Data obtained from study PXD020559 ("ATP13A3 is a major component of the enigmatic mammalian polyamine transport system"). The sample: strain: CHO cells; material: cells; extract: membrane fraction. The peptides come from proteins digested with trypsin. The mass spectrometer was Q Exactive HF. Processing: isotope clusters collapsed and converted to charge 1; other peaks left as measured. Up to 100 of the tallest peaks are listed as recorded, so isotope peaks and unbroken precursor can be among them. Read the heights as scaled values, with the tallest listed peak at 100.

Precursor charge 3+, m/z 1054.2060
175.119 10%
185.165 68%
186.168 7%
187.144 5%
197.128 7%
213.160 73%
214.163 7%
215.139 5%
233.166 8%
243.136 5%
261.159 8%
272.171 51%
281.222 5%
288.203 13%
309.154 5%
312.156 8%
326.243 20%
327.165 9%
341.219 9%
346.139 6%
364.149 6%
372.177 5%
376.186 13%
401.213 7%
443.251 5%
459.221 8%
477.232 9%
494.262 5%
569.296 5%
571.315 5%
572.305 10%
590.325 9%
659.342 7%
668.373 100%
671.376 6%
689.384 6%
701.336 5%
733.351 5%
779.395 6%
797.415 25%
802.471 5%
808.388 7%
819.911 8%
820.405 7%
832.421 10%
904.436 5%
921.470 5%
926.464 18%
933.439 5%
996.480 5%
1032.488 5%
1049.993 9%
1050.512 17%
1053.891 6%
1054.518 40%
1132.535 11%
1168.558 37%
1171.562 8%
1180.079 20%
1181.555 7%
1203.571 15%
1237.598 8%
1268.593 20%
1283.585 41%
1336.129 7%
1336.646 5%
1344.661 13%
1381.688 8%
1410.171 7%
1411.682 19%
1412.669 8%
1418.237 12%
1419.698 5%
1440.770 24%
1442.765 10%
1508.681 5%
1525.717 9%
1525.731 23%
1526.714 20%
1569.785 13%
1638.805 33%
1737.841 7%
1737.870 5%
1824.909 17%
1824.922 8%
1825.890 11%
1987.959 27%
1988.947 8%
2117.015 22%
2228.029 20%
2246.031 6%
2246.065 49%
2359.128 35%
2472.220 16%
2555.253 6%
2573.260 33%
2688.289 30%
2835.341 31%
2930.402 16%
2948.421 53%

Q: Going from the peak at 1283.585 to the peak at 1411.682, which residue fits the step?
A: The gap comes to 128.097. The residue that fits is lysine (K), residue mass 128.095.

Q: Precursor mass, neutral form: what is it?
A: 3159.596 Da, the result of (m/z minus 1.00728) times 3.

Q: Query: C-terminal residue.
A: Arginine, written R.

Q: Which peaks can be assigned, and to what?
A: 175.119 y1 +R, 272.171 y2 +P, 401.213 y3 +E, 571.315 y5 +GL, 668.373 y6 +P, 797.415 y7 +E, 926.464 y8 +E, 1168.558 y10 +NQ, 1283.585 y11 +D, 1411.682 y12 +K, 1525.717 y13 +N, 1638.805 y14 +L, 819.911 y14++, 1737.870 y15 +V, 1824.909 y16 +S, 1987.959 y17 +Y, 2117.015 y18 +E, 2246.065 y19 +E, 2359.128 y20 +L, 1180.079 y20++, 2472.220 y21 +L, 2573.260 y22 +T, 2688.289 y23 +D, 1344.661 y23++, 2835.341 y24 +F, 2948.421 y25 +L, 213.160 b2 +IV, 326.243 b3 +L, 689.384 b6 +FDT, 802.471 b7 +L, 779.395 y7-H2O, 1508.681 y13-NH3, 904.436 y16-NH3++, 1049.993 y18-H2O++, 1050.512 y18-NH3++, 2228.029 y19-H2O, 1171.562 y20-NH3++, 2555.253 y22-H2O, 1336.129 y23-NH3++, 2930.402 y25-H2O, 671.376 b6-H2O, 185.165 a2, 187.144 internal TL-CO, 197.128 internal TL-H2O, 215.139 internal TL, 233.166 internal LF-CO, 243.136 internal LE, 261.159 internal LF, 346.139 internal FDT-H2O, 364.149 internal FDT, 372.177 internal LEE, 376.186 internal LFD, 443.251 internal DTLL, 477.232 internal LFDT, 494.262 internal PGLEP, 186.168 a2 M+1, 214.163 b2 M+1, 820.405 y14++ M+1, 1988.947 y17 M+1

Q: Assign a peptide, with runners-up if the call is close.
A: IVLFDTLLEEYSVLNKDNQEEPGLEPR 0.99

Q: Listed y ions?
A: y1, y2, y3, y5, y6, y7, y8, y10, y11, y12, y13, y14, y15, y16, y17, y18, y19, y20, y21, y22, y23, y24 and y25.

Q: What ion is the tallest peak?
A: You are looking at y6 at m/z 668.373, which corresponds to the last 6 residues (PGLEPR), charge 1+.

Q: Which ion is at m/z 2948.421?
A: It is y25 at m/z 2948.421: the last 25 residues (LFDTLLEEYSVLNKDNQEEPGLEPR), charge 1+.

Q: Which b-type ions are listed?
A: b2, b3, b6 and b7.